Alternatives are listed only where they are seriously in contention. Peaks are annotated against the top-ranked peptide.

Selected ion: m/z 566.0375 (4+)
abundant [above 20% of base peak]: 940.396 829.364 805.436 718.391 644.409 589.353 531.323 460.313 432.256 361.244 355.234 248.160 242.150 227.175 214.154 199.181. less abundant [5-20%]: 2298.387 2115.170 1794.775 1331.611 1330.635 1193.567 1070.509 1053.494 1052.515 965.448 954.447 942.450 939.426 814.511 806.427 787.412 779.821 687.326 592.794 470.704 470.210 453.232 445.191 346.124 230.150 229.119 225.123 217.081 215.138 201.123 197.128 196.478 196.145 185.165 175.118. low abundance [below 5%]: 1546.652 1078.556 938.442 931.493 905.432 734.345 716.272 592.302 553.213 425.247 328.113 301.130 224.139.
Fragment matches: {"199.181": "a2", "248.160": "y2", "242.150": "int(LQ)", "589.353": "y5", "361.244": "y3", "227.175": "b2", "460.313": "y4", "355.234": "b3", "805.436": "y7", "718.391": "y6", "214.154": "int(LQ-CO)", "230.150": "y2-H2O", "217.081": "int(SE)", "965.448": "y8", "197.128": "int(IT-H2O)", "201.123": "int(DL-CO)", "229.119": "int(DL)", "215.138": "int(IT)", "346.124": "int(SEE)", "1193.567": "y10", "445.191": "int(SEEV)", "787.412": "y7-H2O", "1330.635": "y11", "942.450": "b15-NH3^2+", "301.130": "int(YH)", "553.213": "int(YHHD)", "1078.556": "y9", "734.345": "y12^2+", "328.113": "int(SEE-H2O)", "931.493": "b7", "592.302": "b9^2+"}
Likeliest peptide: ILQLYYHHDLC[+57.0215]SEEVITK [confident]
Modified residues: carbamidomethylation on C11; Molecular formula: C102H157N25O31S; Mass error: +0.5 ppm; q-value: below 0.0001; Protein: W2 domain-containing protein (SMACR_06459, A0A8S8ZMJ6); Organism: Sordaria macrospora; Order not shown by the fragments: L4-Y6, T17-K18

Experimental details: Source species: Sordaria macrospora. Recorded for this sample: strain: R19027 (wild type); genotype: wild type; genome: PRJNA391581; material: mycelium; time: 7 days; medium: BMM liquid medium; method: trypsin digestion, pH 8. Enzyme used for proteolysis: trypsin.